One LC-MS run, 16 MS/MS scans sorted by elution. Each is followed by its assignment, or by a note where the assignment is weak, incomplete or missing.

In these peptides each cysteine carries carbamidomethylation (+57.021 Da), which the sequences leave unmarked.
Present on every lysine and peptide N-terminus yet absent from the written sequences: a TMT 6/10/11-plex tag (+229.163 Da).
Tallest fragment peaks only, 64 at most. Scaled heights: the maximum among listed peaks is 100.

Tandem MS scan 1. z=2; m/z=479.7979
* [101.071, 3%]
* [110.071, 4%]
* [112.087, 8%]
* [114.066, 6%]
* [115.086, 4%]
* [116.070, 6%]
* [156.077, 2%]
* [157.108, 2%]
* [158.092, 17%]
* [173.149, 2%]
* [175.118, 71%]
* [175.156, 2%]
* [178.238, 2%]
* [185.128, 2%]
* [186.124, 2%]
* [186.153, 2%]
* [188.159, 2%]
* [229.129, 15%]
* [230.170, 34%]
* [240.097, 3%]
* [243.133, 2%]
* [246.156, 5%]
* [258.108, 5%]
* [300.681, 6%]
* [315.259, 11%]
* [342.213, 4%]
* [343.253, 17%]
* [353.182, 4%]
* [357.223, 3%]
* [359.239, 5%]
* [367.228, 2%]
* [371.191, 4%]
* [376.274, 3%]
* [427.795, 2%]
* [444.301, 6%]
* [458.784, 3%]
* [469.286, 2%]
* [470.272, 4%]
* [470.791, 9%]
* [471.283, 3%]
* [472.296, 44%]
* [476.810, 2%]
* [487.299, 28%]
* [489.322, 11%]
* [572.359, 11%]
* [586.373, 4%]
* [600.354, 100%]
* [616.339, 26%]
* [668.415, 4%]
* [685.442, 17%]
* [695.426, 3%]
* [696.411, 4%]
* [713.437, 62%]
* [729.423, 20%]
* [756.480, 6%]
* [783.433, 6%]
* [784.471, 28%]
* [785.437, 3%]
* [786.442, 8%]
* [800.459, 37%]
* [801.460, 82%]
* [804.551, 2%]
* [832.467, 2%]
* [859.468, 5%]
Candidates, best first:
#1 LEGALAR 0.55
Assignments: 600.35 is b4; 175.12 is y1; 713.44 is b5; 472.30 is b2; 230.17 is cleaved tag; 784.47 is b6; 487.30 is y5; 616.34 is y6; 158.09 is y1-NH3; 343.25 is b1; 685.44 is a5; 229.13 is y2-NH3; 315.26 is a1; 572.36 is a4; 470.79 is p-H2O++; 112.09 is R-NH3 immonium; 444.30 is a2; 756.48 is a6; 246.16 is y2; 258.11 is int(EGA); 359.24 is y3; 342.21 is y3-NH3; 470.27 is y5-NH3; 371.19 is int(EGAL); 240.10 is int(EGA-H2O); 471.28 is p-NH3++; 695.43 is b5-H2O; 157.11 is y1-H2O; 185.13 is int(AL)

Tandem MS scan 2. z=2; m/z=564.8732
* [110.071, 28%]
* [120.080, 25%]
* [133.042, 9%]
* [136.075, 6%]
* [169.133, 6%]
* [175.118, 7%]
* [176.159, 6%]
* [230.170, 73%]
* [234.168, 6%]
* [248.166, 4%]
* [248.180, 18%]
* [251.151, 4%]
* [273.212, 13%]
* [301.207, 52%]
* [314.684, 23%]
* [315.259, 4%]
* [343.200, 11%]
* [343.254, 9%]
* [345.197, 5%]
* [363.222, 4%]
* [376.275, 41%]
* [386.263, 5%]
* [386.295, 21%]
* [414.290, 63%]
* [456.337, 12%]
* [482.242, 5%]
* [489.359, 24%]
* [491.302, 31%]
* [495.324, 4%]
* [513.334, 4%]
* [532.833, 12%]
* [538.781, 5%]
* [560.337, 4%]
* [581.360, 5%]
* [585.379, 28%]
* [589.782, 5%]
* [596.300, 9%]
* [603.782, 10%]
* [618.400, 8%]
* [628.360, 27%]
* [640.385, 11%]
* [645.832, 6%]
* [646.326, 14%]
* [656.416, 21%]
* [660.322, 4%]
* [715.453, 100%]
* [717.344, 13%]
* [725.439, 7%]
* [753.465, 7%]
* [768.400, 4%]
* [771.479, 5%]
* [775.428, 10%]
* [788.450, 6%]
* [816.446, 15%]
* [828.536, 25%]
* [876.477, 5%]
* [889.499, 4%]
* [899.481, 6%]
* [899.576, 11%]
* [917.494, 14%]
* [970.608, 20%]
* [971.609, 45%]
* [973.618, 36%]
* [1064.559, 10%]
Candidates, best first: unidentified

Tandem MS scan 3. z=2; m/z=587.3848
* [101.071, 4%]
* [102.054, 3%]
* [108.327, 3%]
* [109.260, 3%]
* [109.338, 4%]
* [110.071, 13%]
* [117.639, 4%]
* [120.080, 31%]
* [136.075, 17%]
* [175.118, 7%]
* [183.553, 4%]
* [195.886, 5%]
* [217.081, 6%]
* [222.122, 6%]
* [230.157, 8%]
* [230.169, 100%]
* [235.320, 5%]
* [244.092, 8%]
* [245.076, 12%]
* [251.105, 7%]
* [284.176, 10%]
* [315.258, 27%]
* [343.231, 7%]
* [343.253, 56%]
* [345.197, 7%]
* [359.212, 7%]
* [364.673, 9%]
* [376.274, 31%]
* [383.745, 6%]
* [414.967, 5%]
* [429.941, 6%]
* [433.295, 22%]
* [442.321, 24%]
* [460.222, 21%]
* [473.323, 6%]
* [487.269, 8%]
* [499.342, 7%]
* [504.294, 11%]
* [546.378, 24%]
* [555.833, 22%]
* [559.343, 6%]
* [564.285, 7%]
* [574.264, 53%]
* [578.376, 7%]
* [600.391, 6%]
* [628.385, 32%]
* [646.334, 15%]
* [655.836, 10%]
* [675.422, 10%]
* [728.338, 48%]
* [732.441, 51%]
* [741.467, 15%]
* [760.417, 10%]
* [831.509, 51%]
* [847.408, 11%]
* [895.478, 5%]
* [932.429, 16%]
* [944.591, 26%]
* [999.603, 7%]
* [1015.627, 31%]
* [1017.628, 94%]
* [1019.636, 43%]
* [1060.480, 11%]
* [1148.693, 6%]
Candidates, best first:
#1 LVGEIGK 0.40
#2 LGVEIGK 0.30
The peaks leave doubt about the order of one residue pair.
Assignments (best match): 230.17 is cleaved tag; 343.25 is b1; 831.51 is y6; 732.44 is y5; 628.39 is b4; 376.27 is y1; 315.26 is a1; 546.38 is y3; 442.32 is b2; 433.30 is y2; 741.47 is b5; 675.42 is y4; 499.34 is b3; 578.38 is p-H2O++; 600.39 is a4; 102.05 is E immonium

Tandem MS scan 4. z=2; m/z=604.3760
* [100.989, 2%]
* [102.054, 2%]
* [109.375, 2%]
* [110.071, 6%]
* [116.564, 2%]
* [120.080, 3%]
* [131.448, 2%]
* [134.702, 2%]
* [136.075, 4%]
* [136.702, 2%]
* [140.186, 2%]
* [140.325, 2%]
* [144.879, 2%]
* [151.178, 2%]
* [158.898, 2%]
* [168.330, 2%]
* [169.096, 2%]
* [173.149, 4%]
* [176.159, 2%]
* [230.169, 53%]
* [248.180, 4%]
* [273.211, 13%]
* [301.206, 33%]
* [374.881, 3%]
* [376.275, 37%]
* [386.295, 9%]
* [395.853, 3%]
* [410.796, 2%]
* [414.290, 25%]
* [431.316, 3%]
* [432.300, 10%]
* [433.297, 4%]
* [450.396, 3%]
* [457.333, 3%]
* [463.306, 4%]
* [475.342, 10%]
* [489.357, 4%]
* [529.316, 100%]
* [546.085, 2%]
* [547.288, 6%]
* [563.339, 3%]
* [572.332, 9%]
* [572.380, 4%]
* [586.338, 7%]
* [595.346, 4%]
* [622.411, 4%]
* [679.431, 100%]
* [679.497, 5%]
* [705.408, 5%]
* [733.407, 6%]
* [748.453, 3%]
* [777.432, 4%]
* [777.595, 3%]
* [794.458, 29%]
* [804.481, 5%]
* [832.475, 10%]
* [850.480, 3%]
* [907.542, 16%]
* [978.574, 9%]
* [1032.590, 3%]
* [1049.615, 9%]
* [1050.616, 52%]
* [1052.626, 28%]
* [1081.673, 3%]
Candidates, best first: no peptide assigned

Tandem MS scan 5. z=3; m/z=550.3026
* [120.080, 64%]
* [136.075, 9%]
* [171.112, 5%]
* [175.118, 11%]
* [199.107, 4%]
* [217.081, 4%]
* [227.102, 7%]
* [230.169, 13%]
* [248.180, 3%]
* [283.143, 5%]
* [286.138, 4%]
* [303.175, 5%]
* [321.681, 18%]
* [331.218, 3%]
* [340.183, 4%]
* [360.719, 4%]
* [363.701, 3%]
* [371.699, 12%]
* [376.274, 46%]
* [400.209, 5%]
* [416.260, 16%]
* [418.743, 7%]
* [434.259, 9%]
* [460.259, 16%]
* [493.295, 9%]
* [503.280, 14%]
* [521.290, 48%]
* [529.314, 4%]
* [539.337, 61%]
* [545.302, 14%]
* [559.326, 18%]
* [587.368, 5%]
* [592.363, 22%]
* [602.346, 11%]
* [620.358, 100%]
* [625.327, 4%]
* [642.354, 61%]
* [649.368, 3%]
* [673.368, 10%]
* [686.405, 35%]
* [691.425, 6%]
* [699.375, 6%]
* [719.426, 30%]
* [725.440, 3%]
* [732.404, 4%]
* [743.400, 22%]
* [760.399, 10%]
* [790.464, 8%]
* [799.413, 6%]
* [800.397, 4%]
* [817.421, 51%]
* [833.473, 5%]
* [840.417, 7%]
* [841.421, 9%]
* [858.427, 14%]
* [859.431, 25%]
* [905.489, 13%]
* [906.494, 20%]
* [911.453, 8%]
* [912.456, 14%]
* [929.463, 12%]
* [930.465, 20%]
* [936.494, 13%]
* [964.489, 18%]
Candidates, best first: no confident match
Some peaks fit a peptide that may have been co-isolated: GFSVVADTPELQR (3+), giving 175.12 is y1; 303.18 is y2; 416.26 is y3; 434.26 is b2; 521.29 is b3; 545.30 is y4; 620.36 is b4; 642.35 is y5; 719.43 is b5; 743.40 is y6; 790.46 is b6; 858.43 is y7; 905.49 is b7; 929.46 is y8

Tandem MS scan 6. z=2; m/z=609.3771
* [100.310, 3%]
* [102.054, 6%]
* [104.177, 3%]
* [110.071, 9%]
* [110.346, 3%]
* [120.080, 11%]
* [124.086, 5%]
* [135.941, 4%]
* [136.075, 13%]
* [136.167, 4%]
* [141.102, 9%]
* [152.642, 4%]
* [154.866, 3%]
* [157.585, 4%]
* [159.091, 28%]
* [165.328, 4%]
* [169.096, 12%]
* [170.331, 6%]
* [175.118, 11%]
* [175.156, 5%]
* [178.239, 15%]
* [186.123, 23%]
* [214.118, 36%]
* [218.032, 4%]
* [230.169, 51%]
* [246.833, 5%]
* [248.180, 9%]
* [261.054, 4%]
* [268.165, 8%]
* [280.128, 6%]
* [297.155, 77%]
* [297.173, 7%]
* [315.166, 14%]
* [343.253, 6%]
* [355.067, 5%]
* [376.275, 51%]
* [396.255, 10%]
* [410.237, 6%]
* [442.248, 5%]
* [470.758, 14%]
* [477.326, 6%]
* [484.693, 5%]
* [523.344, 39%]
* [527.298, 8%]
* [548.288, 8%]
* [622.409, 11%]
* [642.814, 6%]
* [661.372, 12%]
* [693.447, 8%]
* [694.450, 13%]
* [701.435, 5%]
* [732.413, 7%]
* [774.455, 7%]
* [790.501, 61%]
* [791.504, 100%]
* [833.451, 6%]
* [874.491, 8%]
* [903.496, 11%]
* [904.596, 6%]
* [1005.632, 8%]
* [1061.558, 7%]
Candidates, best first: unidentified

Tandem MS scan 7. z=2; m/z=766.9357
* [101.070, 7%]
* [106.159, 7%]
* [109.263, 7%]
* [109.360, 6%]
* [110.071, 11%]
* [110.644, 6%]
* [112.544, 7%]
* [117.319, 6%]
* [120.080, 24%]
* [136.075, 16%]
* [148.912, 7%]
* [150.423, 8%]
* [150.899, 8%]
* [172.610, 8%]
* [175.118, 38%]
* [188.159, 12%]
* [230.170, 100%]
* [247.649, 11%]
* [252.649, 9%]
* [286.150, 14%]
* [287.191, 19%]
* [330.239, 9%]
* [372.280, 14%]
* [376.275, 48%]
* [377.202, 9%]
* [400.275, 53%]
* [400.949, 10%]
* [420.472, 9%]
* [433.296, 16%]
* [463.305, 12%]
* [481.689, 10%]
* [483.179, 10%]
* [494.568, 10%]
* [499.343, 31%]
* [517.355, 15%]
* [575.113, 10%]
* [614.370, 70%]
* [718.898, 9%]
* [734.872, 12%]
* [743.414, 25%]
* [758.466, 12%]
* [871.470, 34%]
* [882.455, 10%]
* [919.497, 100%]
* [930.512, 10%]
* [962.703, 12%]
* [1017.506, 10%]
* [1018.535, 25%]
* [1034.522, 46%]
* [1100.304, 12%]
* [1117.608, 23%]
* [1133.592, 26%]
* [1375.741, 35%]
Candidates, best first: none found

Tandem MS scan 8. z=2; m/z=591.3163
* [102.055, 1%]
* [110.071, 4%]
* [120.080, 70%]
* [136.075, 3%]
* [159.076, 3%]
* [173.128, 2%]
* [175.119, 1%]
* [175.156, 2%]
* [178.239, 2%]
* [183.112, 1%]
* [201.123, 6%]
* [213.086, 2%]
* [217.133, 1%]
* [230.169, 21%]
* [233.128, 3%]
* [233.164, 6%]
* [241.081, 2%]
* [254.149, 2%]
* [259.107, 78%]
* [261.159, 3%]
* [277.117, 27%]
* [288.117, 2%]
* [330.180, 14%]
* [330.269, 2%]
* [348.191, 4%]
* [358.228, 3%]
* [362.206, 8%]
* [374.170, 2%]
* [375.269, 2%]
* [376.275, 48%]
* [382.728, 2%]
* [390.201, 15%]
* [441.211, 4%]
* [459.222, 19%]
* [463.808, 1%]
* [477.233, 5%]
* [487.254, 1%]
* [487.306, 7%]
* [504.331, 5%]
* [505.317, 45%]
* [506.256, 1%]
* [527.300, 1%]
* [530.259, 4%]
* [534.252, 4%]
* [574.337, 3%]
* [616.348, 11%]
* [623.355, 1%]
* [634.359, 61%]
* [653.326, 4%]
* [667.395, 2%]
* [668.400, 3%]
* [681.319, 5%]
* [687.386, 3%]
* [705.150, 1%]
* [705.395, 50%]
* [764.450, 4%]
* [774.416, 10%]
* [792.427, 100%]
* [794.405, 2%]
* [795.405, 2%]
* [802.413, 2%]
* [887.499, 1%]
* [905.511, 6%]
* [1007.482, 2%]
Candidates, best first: no confident match

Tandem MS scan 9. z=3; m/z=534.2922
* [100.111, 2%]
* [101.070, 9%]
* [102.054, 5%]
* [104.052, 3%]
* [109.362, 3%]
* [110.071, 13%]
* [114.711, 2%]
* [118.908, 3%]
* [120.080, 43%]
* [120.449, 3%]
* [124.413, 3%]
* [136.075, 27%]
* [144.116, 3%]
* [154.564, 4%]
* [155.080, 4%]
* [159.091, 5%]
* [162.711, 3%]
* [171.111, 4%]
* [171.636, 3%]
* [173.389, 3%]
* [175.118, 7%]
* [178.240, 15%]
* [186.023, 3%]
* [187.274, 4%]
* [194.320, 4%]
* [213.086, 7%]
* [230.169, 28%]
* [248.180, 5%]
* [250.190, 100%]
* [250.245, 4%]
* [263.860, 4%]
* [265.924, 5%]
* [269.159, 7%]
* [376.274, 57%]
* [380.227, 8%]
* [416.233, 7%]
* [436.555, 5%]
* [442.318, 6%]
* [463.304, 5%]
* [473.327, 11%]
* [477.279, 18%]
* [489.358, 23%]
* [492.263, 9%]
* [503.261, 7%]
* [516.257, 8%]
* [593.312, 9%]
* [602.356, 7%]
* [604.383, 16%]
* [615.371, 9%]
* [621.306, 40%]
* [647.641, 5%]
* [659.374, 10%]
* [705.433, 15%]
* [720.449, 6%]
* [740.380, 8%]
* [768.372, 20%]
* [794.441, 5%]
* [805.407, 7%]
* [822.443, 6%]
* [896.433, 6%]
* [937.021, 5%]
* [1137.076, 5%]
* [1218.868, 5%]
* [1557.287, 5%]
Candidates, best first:
#1 FDEFQTDLK 0.98
Bonds covered: 7 of 8
Protein match: Spectrin alpha, erythrocytic 1 (SPTA1, A0ABI7X200)
Position in protein: 1139-1147
Organism: Felis catus
Residues whose order the peaks leave open: F1-D2
Assignments: 376.27 is y1; 120.08 is F immonium; 621.31 is b3; 230.17 is cleaved tag; 489.36 is y2; 768.37 is b4; 604.38 is y3; 705.43 is y4; 492.26 is b2; 101.07 is Q immonium; 593.31 is a3; 740.38 is a4; 896.43 is b5; 102.05 is E immonium

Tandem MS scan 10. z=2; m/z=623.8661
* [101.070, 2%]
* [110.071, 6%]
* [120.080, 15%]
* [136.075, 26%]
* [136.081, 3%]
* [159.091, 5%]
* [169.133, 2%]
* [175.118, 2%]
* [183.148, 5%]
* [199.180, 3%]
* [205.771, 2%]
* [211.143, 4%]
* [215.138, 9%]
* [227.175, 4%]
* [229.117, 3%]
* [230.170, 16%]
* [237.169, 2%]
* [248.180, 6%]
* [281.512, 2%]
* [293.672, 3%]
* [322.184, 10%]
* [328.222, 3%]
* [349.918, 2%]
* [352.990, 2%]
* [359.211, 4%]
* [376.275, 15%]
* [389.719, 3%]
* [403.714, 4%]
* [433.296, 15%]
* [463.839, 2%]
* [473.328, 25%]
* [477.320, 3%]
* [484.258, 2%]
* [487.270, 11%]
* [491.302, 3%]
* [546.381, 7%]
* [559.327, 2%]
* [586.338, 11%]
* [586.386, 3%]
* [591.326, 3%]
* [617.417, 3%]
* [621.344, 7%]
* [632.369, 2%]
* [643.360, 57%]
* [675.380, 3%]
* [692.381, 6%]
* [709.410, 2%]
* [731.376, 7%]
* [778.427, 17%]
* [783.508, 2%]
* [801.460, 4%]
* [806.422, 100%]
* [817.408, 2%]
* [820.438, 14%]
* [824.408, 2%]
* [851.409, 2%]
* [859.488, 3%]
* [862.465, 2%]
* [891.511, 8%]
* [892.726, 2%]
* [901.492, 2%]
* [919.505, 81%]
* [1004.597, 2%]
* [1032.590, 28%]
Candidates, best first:
#1 ASGTPMPK 0.35
Assignments: 643.36 is b5; 473.33 is y2; 230.17 is cleaved tag; 376.28 is y1; 859.49 is y6

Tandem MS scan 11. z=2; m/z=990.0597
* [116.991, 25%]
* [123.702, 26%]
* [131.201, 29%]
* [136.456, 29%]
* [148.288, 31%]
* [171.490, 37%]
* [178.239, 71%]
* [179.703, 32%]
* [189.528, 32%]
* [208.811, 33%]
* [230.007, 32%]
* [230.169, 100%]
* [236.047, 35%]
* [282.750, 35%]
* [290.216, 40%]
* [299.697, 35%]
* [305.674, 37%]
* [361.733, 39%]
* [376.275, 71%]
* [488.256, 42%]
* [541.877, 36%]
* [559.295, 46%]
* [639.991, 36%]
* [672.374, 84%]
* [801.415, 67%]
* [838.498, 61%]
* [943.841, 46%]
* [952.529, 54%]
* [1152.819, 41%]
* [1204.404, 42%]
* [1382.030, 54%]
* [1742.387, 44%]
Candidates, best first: unassigned

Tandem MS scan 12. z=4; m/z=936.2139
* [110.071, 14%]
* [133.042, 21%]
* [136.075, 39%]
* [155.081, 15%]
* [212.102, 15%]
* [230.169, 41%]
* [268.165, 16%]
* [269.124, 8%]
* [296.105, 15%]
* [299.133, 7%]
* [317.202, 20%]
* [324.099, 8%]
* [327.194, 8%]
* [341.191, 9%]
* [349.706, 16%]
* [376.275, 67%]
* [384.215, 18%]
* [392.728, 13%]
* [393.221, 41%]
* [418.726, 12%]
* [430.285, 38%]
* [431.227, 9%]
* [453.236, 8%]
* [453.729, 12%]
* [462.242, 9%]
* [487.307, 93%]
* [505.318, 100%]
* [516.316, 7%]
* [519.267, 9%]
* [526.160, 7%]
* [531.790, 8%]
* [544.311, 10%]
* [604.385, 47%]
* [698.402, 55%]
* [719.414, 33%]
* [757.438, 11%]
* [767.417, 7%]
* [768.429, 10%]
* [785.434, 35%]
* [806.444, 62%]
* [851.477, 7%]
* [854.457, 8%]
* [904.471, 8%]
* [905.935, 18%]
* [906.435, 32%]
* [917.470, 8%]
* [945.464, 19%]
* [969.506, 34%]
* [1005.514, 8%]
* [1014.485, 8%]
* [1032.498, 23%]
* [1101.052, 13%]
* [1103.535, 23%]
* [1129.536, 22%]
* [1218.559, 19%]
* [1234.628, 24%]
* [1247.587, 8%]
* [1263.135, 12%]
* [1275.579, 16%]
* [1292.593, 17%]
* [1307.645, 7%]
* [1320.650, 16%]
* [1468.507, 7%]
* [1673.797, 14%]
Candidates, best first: unknown

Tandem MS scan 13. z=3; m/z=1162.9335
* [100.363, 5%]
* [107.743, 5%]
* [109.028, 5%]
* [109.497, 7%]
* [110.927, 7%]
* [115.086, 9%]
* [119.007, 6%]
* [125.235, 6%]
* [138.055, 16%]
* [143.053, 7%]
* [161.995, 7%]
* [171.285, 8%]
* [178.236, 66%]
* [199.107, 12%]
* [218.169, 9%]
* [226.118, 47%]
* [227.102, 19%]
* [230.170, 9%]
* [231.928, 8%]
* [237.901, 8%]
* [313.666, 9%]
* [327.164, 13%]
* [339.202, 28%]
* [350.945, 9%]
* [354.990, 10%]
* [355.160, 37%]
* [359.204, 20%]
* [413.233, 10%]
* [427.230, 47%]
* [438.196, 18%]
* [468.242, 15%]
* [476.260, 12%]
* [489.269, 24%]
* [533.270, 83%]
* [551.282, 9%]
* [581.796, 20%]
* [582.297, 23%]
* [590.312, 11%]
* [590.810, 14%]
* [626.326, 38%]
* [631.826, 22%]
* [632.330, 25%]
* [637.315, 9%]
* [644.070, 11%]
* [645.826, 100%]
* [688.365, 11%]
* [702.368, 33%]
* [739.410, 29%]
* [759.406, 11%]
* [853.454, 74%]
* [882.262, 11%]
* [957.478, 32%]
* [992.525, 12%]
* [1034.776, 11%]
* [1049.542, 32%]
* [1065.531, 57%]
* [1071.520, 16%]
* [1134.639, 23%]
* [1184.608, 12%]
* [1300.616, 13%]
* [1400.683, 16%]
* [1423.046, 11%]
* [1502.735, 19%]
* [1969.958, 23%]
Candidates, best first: no confident match
Some peaks fit a peptide that may have been co-isolated: MQHLNPDPQLIPEQITTDINPECLVSPR (3+), giving 359.20 is y3; 489.27 is b2; 626.33 is b3; 739.41 is b4; 853.45 is b5; 957.48 is y8; 1065.53 is b7; 1071.52 is y9; 1184.61 is y10; 1400.68 is y12

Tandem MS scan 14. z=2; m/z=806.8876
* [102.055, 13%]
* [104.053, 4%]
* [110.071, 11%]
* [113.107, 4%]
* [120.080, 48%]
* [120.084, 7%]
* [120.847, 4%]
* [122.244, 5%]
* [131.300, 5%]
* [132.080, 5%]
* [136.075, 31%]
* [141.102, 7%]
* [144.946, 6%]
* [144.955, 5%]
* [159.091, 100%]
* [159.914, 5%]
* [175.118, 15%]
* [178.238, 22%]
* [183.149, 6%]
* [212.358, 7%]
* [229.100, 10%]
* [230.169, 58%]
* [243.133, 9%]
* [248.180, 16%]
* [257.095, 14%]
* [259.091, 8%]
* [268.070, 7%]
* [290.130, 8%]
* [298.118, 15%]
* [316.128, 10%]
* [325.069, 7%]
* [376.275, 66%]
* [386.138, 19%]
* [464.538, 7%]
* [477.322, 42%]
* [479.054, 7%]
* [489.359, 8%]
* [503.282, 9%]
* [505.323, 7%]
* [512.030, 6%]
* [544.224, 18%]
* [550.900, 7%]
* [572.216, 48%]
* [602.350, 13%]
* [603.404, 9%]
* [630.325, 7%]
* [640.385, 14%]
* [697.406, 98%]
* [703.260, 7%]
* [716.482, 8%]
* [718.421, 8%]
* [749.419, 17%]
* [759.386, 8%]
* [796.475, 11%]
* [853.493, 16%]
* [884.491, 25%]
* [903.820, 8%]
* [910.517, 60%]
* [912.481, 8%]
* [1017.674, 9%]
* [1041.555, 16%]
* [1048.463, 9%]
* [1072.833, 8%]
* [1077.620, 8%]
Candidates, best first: not identified

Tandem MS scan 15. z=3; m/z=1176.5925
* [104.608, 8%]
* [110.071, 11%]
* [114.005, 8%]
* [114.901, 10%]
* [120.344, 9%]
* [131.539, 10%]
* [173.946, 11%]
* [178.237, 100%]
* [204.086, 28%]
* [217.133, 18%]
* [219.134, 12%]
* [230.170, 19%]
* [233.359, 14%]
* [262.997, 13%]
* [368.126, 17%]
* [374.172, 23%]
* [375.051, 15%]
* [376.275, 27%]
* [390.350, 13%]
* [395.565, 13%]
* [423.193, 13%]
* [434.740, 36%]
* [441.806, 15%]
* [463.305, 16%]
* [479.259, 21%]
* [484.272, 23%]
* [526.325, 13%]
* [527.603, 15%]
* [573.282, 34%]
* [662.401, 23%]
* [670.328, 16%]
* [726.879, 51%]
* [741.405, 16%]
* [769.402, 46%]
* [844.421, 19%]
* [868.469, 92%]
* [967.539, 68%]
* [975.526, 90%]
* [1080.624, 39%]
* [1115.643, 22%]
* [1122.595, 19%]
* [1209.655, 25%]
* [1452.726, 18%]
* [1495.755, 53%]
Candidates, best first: no reliable match
Some peaks fit a peptide that may have been co-isolated: DNNPVVVLENELM[Oxidation]YGVPFEFPSEAQSK (3+), giving 376.28 is y1; 463.31 is y2; 573.28 is b3; 662.40 is y4; 769.40 is b5; 868.47 is b6; 967.54 is b7; 975.53 is y7; 1080.62 is b8; 1122.60 is y8; 1495.76 is y11

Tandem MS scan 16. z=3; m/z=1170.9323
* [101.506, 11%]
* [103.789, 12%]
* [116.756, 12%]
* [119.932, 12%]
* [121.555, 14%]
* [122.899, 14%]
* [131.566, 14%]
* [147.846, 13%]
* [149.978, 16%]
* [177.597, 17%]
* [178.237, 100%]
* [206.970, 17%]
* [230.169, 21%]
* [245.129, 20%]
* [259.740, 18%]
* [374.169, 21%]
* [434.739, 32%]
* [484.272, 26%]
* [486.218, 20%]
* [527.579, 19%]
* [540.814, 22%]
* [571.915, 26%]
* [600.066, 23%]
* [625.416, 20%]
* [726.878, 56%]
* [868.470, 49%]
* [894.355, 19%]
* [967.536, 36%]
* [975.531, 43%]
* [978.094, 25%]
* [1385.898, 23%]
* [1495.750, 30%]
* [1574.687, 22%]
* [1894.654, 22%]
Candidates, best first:
#1 DNNPVVVLENELMYGVPFEFPSEAQSK 0.60
Assignments: 868.47 is b6; 975.53 is y7; 967.54 is b7; 1495.75 is y11; 230.17 is cleaved tag

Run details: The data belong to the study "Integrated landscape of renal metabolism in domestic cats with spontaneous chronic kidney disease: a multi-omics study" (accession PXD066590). The sample analysed here came from Felis catus. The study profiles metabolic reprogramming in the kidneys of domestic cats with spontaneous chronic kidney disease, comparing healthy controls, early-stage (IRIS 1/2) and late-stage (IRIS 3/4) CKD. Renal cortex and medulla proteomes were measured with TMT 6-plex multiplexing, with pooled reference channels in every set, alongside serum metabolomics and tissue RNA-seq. Recorded for this sample: material: kidney cortex. Proteins were subjected to digestion with trypsin. Run on Orbitrap Fusion Lumos.